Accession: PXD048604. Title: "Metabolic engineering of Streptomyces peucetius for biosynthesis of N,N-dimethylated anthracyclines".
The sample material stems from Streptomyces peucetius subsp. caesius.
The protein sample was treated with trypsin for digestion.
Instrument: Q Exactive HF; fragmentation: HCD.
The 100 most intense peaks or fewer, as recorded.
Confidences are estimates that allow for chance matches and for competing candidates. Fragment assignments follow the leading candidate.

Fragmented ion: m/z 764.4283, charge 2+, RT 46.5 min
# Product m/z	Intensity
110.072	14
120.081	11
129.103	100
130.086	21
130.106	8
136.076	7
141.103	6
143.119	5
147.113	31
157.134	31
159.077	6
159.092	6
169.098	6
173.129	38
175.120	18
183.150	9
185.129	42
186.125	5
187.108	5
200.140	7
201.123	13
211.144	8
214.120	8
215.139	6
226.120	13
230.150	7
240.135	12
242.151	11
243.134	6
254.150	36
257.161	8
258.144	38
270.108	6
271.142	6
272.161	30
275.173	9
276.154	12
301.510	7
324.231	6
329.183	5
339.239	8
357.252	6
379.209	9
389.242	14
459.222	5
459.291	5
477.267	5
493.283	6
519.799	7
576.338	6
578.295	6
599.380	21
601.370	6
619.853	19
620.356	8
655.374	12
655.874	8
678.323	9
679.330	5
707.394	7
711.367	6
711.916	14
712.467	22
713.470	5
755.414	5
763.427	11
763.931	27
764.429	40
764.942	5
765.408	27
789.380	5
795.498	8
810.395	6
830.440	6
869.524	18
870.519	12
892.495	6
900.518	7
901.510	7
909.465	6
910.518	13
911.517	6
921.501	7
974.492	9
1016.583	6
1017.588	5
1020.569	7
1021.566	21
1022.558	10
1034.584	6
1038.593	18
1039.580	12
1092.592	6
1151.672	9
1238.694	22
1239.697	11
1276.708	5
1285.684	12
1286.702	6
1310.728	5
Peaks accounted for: 147.113 is y_1 +K; 276.154 is y_2 +E; 389.242 is y_3 +L; 599.380 is y_5 +PL; 712.467 is y_6 +L; 900.518 is y_7 +M(+57.02); 185.129 is b_2 +IA; 272.161 is b_3 +S; 129.103 is y_1-H2O; 130.086 is y_1-NH3; 258.144 is y_2-H2O; 1238.694 is y_10-H2O; 619.853 is y_10-H2O++; 254.150 is b_3-H2O; 157.134 is a_2; 755.414 is p-H2O++; 764.429 is p++; 324.231 is internal-LPL; 329.183 is internal-SIQ; 130.106 is y_1-H2O iso1; 620.356 is y_10-H2O++ iso1; 713.470 is y_6 iso1; 1239.697 is y_10-H2O iso1
Likeliest peptide: IASIQDM(+57.02)LPLLEK (0.65)
Measured neutral mass: 1526.842 Da